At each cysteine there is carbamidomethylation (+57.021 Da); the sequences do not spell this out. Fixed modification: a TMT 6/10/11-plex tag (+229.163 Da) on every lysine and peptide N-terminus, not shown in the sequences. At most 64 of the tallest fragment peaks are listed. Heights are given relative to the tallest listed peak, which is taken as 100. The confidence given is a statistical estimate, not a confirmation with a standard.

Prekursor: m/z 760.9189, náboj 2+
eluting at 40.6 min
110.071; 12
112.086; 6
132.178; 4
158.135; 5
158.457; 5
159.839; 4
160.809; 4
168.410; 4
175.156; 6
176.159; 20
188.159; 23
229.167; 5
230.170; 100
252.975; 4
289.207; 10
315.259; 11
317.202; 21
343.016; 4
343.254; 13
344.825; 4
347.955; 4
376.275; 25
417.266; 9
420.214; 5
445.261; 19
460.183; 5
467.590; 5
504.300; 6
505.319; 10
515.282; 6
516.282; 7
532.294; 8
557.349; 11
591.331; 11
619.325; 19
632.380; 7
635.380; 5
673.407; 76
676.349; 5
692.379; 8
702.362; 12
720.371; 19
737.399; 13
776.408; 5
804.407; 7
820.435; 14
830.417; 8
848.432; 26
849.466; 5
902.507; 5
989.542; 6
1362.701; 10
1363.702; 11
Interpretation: SQSSTQPAEK
Match confidence: secure
Runners-up: -
Mods: only the fixed ones | Chemical formula: C58[13C]8H111N15[15N]2O23 | Calculated monoisotopic mass: 1519.8248 Da | Mass error: -1.0 ppm | Matched intensity: 63% | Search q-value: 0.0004 | Protein's organism: Homo sapiens | Observed mass: 1519.823 Da | Stretches of unproven order: P7-A8
Fragment matches: whole tag at 230.170, a1 at 289.207, b1 at 317.202, y1 at 376.275, a2 at 417.266, b2 at 445.261, a3 at 504.300, y2 at 505.319, b3 at 532.294, a4 at 591.331, b4 at 619.325, y4 at 673.407, a5 at 692.379, b5-H2O at 702.362, b5 at 720.371, a6 at 820.435, b6-H2O at 830.417, b6 at 848.432, y6 at 902.507, y7 at 989.542

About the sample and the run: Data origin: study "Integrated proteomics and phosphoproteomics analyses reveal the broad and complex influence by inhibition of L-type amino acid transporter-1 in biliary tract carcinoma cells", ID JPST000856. Biological source: Homo sapiens. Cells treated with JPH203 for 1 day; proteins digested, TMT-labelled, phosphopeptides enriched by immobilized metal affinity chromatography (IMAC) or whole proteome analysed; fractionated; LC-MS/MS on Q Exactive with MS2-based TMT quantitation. Sample conditions: strain: KKU-100; material: biliary tract cancer cells; extract: whole proteome. Proteins were cut into peptides with trypsin. What were the spectra measured on? Q Exactive.